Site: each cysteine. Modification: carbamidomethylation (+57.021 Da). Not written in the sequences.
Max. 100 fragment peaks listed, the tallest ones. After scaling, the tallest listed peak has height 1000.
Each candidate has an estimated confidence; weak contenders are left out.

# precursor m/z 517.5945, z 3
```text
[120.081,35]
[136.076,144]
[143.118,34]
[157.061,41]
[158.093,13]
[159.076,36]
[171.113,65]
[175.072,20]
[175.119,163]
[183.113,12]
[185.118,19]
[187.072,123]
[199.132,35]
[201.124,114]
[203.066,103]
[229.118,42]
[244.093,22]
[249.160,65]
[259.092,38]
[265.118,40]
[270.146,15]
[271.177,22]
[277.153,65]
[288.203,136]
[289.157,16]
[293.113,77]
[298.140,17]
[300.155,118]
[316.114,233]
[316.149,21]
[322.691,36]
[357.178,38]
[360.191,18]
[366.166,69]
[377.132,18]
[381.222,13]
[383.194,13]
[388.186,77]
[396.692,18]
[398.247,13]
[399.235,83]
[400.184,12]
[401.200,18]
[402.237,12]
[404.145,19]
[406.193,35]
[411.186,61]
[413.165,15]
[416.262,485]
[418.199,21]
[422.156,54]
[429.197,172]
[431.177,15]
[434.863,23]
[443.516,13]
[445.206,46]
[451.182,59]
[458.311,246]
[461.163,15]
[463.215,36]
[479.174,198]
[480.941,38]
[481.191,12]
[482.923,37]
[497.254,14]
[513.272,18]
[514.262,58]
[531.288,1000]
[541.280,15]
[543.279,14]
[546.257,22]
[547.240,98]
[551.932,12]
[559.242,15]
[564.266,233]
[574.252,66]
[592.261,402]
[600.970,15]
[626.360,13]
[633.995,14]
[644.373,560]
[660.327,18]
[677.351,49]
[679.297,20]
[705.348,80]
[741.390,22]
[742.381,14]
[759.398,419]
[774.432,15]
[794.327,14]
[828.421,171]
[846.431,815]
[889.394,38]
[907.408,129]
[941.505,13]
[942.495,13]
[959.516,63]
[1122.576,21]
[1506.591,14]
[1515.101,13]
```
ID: IGEEYISDLDQLR
Probability correct: 0.99
Modified residues: none
Formula: C67H107N17O25
Monoisotopic mass: 1549.7624 Da
Precursor mass error: -0.5 ppm
Observed mass: 1549.762 Da
Order taken from the database: I1-G2
Ion assignments: imm Y (136.076) | a2 (143.118) | y1-NH3 (158.093) | internal GE-CO (159.076) | b2 (171.113) | internal SD-CO (175.072) | y1 (175.119) | internal IS-H2O (183.113) | internal GE (187.072) | internal IS (201.124) | internal SD (203.066) | internal DL (229.118) | internal DQ (244.093) | internal YI-CO (249.160) | internal EE (259.092) | internal EY-CO (265.118) | y2-NH3 (271.177) | internal YI (277.153) | y2 (288.203) | internal EY (293.113) | internal ISD-H2O (298.140) | b3 (300.155) | internal GEE (316.114) | internal ISD (316.149) | y5^2 (322.691) | internal LDQ (357.178) | y3-NH3 (399.235) | a4 (401.200) | internal EEY-H2O (404.145) | b4-H2O (411.186) | y3 (416.262) | internal EEY (422.156) | b4 (429.197) | internal SDLD (431.177) | internal GEEY (479.174) | y4-NH3 (514.262) | y4 (531.288) | a5 (564.266) | b5-H2O (574.252) | b5 (592.261) | y5-H2O (626.360) | y5 (644.373) | a6 (677.351) | b6 (705.348) | y6-H2O (741.390) | y6 (759.398) | y7-H2O (828.421) | y7 (846.431) | b8-H2O (889.394) | b8 (907.408) | y8-H2O (941.505) | y8-NH3 (942.495) | y8 (959.516) | y9 (1122.576)

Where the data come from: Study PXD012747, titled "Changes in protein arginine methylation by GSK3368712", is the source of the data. Sample: Homo sapiens. Proteolytic enzyme: trypsin. How were the ions fragmented? By HCD.